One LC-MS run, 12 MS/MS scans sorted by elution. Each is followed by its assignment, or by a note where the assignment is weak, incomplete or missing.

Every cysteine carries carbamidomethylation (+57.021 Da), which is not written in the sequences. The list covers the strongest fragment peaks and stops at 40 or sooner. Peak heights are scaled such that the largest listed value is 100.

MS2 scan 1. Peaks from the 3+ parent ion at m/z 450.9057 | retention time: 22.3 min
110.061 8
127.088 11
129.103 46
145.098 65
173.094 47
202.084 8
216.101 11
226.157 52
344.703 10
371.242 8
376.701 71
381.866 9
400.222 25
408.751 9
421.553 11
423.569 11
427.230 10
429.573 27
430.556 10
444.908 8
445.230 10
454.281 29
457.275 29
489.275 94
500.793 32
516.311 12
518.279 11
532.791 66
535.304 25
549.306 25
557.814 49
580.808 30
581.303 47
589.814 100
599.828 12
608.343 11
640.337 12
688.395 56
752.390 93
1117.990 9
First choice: ATNSPKPHM[Oxidation]VPR
Estimated confidence: confident
Formula: C57H95N19O17S | Precursor error: +5.8 ppm | Precursor neutral mass: 1349.695 Da
Matched peaks: 145.098 is a2+, 173.094 is b2+, 202.084 is internal NS, 216.101 is internal TN, 226.157 is internal PK, 344.703 is y6-CH4SO++, 371.242 is y3+, 376.701 is y6++, 427.230 is y11+++, 429.573 is p-CH4SO+++, 445.230 is p-NH3+++, 454.281 is y4-CH4SO+, 457.275 is y8-CH4SO++, 489.275 is y8++, 500.793 is y9-CH4SO++, 518.279 is y4+, 532.791 is y9++, 557.814 is y10-CH4SO++, 580.808 is y10-H2O++, 581.303 is b6-H2O+, 589.814 is y10++, 640.337 is y11++, 688.395 is y6-CH4SO+, 752.390 is y6+

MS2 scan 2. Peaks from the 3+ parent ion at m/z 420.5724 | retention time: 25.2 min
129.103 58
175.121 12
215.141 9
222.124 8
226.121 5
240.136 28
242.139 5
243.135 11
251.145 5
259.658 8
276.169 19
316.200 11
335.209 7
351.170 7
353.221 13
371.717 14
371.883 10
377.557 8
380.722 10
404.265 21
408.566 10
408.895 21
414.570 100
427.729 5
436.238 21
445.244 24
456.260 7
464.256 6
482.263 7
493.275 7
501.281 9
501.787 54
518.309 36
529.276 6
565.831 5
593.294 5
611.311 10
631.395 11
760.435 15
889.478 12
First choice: EKIEELNKTR
Estimated confidence: confident
Formula: C53H94N16O19 | Precursor error: +5.8 ppm | Precursor neutral mass: 1258.695 Da
Matched peaks: 175.121 is y1+, 215.141 is internal IE-CO, 240.136 is b2-H2O+, 243.135 is internal IE, 251.145 is y4-NH3++, 259.658 is y4++, 276.169 is y2+, 316.200 is y5++, 353.221 is b3-H2O+, 371.717 is y6-H2O++, 377.557 is y9+++, 380.722 is y6++, 404.265 is y3+, 414.570 is p-H2O+++, 436.238 is y7-H2O++, 445.244 is y7++, 482.263 is b4-H2O+, 493.275 is y8-NH3++, 501.281 is y4-NH3+, 501.787 is y8++, 518.309 is y4+, 565.831 is y9++, 611.311 is b5-H2O+, 631.395 is y5+, 760.435 is y6+, 889.478 is y7+

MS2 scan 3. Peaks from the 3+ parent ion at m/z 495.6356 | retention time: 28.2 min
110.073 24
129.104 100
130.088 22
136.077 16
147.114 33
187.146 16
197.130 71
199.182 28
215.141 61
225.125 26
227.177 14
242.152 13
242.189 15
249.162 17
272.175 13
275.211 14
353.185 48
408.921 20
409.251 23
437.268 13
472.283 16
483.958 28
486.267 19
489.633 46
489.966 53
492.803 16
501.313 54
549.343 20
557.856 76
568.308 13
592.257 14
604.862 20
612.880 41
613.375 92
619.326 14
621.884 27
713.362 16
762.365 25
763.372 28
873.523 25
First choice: ELQLKTQQQLKK
Estimated confidence: confident
Formula: C65H117N19O20 | Precursor error: +8.6 ppm | Precursor neutral mass: 1483.885 Da
Matched peaks: 129.104 is y1-H2O+, 130.088 is y1-NH3+, 147.114 is y1+, 215.141 is a2+, 225.125 is b2-H2O+, 242.152 is internal LQ, 242.189 is internal LK, 275.211 is y2+, 353.185 is b3-H2O+, 437.268 is y7++, 489.633 is p-H2O+++, 489.966 is p-H2O+++ iso1, 492.803 is y8-NH3++, 501.313 is y8++, 549.343 is y9-NH3++, 557.856 is y9++, 612.880 is y10-H2O++, 613.375 is y10-NH3++, 621.884 is y10++, 873.523 is y7+

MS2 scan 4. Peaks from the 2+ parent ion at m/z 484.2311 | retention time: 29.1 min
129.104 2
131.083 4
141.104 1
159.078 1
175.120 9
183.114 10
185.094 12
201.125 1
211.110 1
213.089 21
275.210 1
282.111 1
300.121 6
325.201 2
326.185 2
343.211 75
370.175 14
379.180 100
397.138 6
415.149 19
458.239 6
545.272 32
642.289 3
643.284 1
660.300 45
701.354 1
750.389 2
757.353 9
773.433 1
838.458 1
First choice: [Gln->pyro-Glu]-QVPDSDPAR
Estimated confidence: confident
Formula: C40H62N12O16 | Precursor error: +7.2 ppm | Precursor neutral mass: 966.448 Da
Matched peaks: 175.120 is y1+, 183.114 is a2+, 185.094 is internal PD-CO, 211.110 is b2+, 213.089 is internal PD, 282.111 is internal PDS-H2O, 300.121 is internal PDS, 325.201 is y3-H2O+, 326.185 is y3-NH3+, 343.211 is y3+, 370.175 is y7-H2O++, 379.180 is y7++, 415.149 is internal PDSD, 458.239 is y4+, 545.272 is y5+, 642.289 is y6-H2O+, 660.300 is y6+, 757.353 is y7+

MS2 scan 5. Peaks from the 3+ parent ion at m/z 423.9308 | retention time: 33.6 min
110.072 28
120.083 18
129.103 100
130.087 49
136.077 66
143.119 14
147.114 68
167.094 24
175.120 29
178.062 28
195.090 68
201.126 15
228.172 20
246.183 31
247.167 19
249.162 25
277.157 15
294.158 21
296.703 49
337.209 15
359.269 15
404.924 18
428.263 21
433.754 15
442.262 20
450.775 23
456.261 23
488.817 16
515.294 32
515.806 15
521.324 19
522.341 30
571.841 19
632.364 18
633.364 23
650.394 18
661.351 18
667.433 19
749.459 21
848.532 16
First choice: GHVKVVQYLVK
Estimated confidence: confident
Formula: C60H100N16O14 | Precursor error: +7.9 ppm | Precursor neutral mass: 1268.771 Da
Matched peaks: 110.072 is imm. H, 129.103 is y1-H2O+, 130.087 is y1-NH3+, 136.077 is imm. Y, 147.114 is y1+, 167.094 is a2+, 195.090 is b2+, 228.172 is y2-H2O+, 246.183 is y2+, 249.162 is internal YL-CO, 277.157 is internal YL, 294.158 is b3+, 359.269 is y3+, 404.924 is y10+++, 456.261 is b8++, 488.817 is y8++, 521.324 is b5+, 633.364 is y5-NH3+, 650.394 is y5+, 749.459 is y6+, 848.532 is y7+

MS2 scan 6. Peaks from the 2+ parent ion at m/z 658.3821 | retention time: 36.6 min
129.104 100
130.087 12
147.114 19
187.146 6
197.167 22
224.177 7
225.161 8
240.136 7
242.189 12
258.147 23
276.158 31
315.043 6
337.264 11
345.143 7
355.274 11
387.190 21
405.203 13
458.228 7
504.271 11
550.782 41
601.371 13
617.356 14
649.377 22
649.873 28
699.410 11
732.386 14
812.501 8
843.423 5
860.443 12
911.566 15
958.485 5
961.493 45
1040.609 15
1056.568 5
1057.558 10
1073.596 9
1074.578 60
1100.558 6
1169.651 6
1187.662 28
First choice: KLLTQDLVQ[Deamidated]EK
Estimated confidence: leaning
Other candidates: KLITQDLVQ[Deamidated]EK, doubtful
The sequence fits with Ile and with Leu.
Precursor neutral mass: 1314.750 Da
Matched peaks (first sequence): 129.104 is y1-H2O+, 130.087 is y1-NH3+, 147.114 is y1+, 224.177 is b2-H2O+, 225.161 is b2-NH3+, 242.189 is b2+, 258.147 is y2-H2O+, 276.158 is y2+, 337.264 is b3-H2O+, 345.143 is internal TQD, 355.274 is b3+, 387.190 is y3-H2O+, 405.203 is y3+, 458.228 is internal LTQD, 504.271 is y4+, 617.356 is y5+, 649.377 is p-H2O++, 649.873 is p-NH3++, 699.410 is b6+, 732.386 is y6+, 812.501 is b7+, 843.423 is y7-NH3+, 860.443 is y7+, 911.566 is b8+, 961.493 is y8+, 1040.609 is b9+, 1056.568 is y9-H2O+, 1057.558 is y9-NH3+, 1074.578 is y9+, 1169.651 is b10+, 1187.662 is y10+

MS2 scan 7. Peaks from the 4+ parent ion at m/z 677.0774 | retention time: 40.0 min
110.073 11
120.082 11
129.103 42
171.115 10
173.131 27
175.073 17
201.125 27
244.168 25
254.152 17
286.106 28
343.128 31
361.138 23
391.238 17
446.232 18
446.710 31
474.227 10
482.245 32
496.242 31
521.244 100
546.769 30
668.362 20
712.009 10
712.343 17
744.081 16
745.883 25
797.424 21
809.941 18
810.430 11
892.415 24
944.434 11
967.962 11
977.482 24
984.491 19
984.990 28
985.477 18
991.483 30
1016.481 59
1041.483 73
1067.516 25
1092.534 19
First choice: DSTGIVTPSGTFHQHVPAGYM[Oxidation]DFPK
Estimated confidence: fairly confident
Formula: C121H177N31O38S | Precursor error: +7.9 ppm | Precursor neutral mass: 2704.280 Da
Matched peaks: 110.073 is imm. H, 120.082 is imm. F, 129.103 is y1-H2O+, 171.115 is internal GI, 173.131 is internal VT-CO, 175.073 is a2+, 201.125 is internal VT, 244.168 is y2+, 286.106 is b3-H2O+, 343.128 is b4-H2O+, 361.138 is b4+, 391.238 is y3+, 446.232 is a5+, 474.227 is b5+, 521.244 is y9++, 944.434 is y8+, 967.962 is y17++, 977.482 is y9-CH4SO+, 1041.483 is y9+

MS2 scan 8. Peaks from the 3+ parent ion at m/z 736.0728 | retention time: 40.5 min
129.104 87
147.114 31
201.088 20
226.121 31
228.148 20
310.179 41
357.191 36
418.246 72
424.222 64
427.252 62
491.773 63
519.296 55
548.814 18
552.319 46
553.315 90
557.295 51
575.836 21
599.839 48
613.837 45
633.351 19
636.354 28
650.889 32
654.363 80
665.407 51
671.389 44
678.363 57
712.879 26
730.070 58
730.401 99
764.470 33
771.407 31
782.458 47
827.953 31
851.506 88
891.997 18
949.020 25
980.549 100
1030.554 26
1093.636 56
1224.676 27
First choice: VKEPVTKAEMLESVIKNYK
Estimated confidence: fairly confident
Formula: C99H168N24O30S | Precursor error: -5.1 ppm | Precursor neutral mass: 2205.197 Da
Matched peaks: 129.104 is y1-H2O+, 147.114 is y1+, 201.088 is internal AE, 310.179 is y2+, 424.222 is y3+, 491.773 is b9++, 519.296 is internal IKNY, 552.319 is y4+, 557.295 is b10++, 613.837 is b11++, 665.407 is y5+, 678.363 is b12++, 712.879 is y12++, 730.070 is p-H2O+++, 730.401 is p-NH3+++, 764.470 is y6+, 771.407 is b14++, 827.953 is b15++, 851.506 is y7+, 891.997 is b16++, 949.020 is b17++, 980.549 is y8+, 1030.554 is b18++, 1093.636 is y9+, 1224.676 is y10+

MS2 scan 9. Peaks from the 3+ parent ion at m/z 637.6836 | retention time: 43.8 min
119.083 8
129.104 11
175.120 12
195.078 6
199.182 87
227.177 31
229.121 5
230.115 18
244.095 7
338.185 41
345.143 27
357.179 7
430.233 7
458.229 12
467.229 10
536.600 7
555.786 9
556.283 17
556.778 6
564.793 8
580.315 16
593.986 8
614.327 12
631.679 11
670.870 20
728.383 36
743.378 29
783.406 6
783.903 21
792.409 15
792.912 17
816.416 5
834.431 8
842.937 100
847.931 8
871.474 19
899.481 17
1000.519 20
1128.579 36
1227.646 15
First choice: LLTQDLVQEKYLEYR
Estimated confidence: confident
Formula: C87H139N21O27 | Precursor error: +7.3 ppm | Precursor neutral mass: 1910.029 Da
Matched peaks: 175.120 is y1+, 199.182 is a2+, 227.177 is b2+, 229.121 is internal DL, 230.115 is internal TQ, 244.095 is internal QD, 338.185 is y2+, 345.143 is internal TQD, 357.179 is internal QDL, 458.229 is internal LTQD, 467.229 is y3+, 555.786 is y8-H2O++, 556.283 is y8-NH3++, 564.793 is y8++, 580.315 is y4+, 614.327 is y9++, 631.679 is p-H2O+++, 670.870 is y10++, 728.383 is y11++, 743.378 is y5+, 783.406 is y12-H2O++, 783.903 is y12-NH3++, 792.409 is y12++, 792.912 is y12++ iso1, 834.431 is y13-NH3++, 842.937 is y13++, 871.474 is y6+, 899.481 is y14++, 1000.519 is y7+, 1128.579 is y8+, 1227.646 is y9+

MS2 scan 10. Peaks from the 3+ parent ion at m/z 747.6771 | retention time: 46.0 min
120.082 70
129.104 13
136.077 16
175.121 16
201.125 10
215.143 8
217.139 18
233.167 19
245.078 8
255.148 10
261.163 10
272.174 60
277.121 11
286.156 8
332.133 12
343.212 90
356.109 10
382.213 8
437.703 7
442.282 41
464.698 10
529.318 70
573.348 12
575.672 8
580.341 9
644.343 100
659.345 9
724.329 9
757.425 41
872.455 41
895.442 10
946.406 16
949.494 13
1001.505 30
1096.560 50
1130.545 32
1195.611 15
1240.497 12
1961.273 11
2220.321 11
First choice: MLTDSGGGGTSFEEDLDSVAPR
Estimated confidence: fairly confident
Formula: C92H145N25O38S | Precursor error: +8.5 ppm | Precursor neutral mass: 2240.009 Da
Matched peaks: 120.082 is imm. F, 175.121 is y1+, 215.143 is internal LT, 217.139 is a2+, 245.078 is internal ED, 255.148 is y2-NH3+, 272.174 is y2+, 277.121 is internal FE, 343.212 is y3+, 442.282 is y4+, 529.318 is y5+, 644.343 is y6+, 757.425 is y7+, 872.455 is y8+, 946.406 is b11-H2O+, 1001.505 is y9+, 1130.545 is y10+

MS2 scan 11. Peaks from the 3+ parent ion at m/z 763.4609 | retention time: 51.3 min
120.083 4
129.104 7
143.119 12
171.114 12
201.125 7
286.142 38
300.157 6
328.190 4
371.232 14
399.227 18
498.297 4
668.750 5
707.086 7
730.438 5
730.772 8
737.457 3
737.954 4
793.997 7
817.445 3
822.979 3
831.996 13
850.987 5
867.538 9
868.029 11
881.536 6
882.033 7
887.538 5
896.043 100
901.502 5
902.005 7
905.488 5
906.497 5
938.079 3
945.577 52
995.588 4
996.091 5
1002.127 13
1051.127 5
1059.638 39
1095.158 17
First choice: VADLVGFLLLKYRAREPVTK
Estimated confidence: fairly confident
Formula: C107H178N28O27 | Precursor error: +8.4 ppm | Precursor neutral mass: 2287.361 Da
Matched peaks: 120.083 is imm. F, 129.104 is y1-H2O+, 143.119 is a2+, 171.114 is b2+, 201.125 is internal VT, 286.142 is b3+, 300.157 is internal ADL, 328.190 is internal DLV, 371.232 is a4+, 399.227 is b4+, 498.297 is b5+, 730.438 is y19+++, 730.772 is y19+++ iso1, 737.457 is y12++, 737.954 is y12++ iso1, 793.997 is y13++, 867.538 is y14++, 887.538 is y15-NH3++, 896.043 is y15++, 945.577 is y16++, 1002.127 is y17++, 1051.127 is y18-NH3++, 1059.638 is y18++, 1095.158 is y19++

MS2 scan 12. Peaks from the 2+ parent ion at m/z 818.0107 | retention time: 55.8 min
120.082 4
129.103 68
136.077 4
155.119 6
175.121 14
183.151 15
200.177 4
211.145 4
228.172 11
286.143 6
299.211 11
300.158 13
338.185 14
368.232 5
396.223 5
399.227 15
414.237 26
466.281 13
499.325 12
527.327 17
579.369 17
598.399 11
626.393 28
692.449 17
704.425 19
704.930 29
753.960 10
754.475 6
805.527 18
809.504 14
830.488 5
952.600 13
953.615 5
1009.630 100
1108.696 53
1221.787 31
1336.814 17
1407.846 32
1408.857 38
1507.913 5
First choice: KVADLVGFLLLKYR
Estimated confidence: confident
Formula: C79H131N19O18 | Precursor error: +9.1 ppm | Precursor neutral mass: 1634.007 Da
Matched peaks: 120.082 is imm. F, 136.077 is imm. Y, 175.121 is y1+, 200.177 is a2+, 211.145 is b2-NH3+, 228.172 is b2+, 286.143 is internal VAD, 299.211 is b3+, 300.158 is internal ADL, 338.185 is y2+, 396.223 is b4-H2O+, 399.227 is internal VADL, 414.237 is b4+, 466.281 is y3+, 499.325 is a5+, 527.327 is b5+, 579.369 is y4+, 598.399 is a6+, 626.393 is b6+, 692.449 is y5+, 704.425 is y12++, 704.930 is y12++ iso1, 753.960 is y13++, 805.527 is y6+, 809.504 is p-NH3++, 830.488 is b8+, 952.600 is y7+, 1009.630 is y8+, 1108.696 is y9+, 1221.787 is y10+, 1336.814 is y11+, 1407.846 is y12+, 1408.857 is y12+ iso1

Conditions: This one is from Homo sapiens. Digestion protease: trypsin. Acquired with HCD fragmentation.